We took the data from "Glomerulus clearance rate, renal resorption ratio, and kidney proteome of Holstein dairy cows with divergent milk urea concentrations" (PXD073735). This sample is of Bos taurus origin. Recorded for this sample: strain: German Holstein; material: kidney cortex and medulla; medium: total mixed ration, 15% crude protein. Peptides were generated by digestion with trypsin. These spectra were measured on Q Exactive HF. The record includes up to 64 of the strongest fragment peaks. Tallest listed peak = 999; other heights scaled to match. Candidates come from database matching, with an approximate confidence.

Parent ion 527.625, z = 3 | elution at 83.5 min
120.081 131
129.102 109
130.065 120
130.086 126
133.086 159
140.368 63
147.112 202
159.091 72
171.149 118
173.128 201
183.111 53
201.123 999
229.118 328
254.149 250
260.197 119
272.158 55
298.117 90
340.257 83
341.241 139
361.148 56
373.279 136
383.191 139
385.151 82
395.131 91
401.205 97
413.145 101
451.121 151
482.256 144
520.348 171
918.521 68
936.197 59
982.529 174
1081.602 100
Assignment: DLATVVSDM(ox)IFLLK [0.99]
Formula: C72H121N15O22S; Explained intensity: 61%; Bonds covered: 8 of 13; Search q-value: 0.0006; From protein: Carboxypeptidase (SCPEP1, Q2NKZ9); Observed mass: 1579.853 Da; Order not fixed by the main ion series: D1-L2, A3-T4, S7-I10
Assigned peaks: 147.112 y1+, 260.197 y2+, 373.279 y3+, 520.348 y4+, 982.529 y8+, 1081.602 y9+, 229.118 b2+, 401.205 b4+, 129.102 y1-H2O+, 130.086 y1-NH3+, 383.191 b4-H2O+, 482.256 b5-H2O+, 201.123 a2+, 272.158 a3+, 120.081 immonium F